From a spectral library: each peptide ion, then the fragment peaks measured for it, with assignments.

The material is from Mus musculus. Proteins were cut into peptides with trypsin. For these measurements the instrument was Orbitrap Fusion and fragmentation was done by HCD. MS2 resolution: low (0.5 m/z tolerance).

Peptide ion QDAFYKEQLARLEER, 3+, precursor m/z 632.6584
120.21 5 imm F
129.15 11
136.13 6 imm Y
147.08 4
175.13 7 y1
185.11 3
216.13 3 a2
226.12 4 b2-H2O
227.12 4
240.14 2
244.14 6 b2
298.15 3 b3-NH3
304.22 9 y2
315.13 6 b3
355.22 1
372.14 2
373.23 3
381.13 2
417.19 2
444.24 4
445.28 4
478.74 2
479.37 2
499.37 2
508.05 7 y8^2
528.00 4
551.92 14 y13^3
572.28 4 y9^2
572.94 7
584.50 4
600.52 5
626.84 72 prec-H2O^3
627.53 100 y10-H2O^2
636.59 22 y10^2
718.15 29 y11^2
719.08 7
762.32 8
763.36 4
791.65 17 y12^2
792.56 4
819.66 11
820.51 4
827.14 19 y13^2
828.08 6
875.79 4
884.71 10 y14^2
905.53 1
927.48 1
933.46 1
966.40 1
979.63 1
990.51 2
1004.52 1
1005.69 1
1036.65 1
1037.51 2
1118.58 1
1152.51 2
Confidence in the match: 99%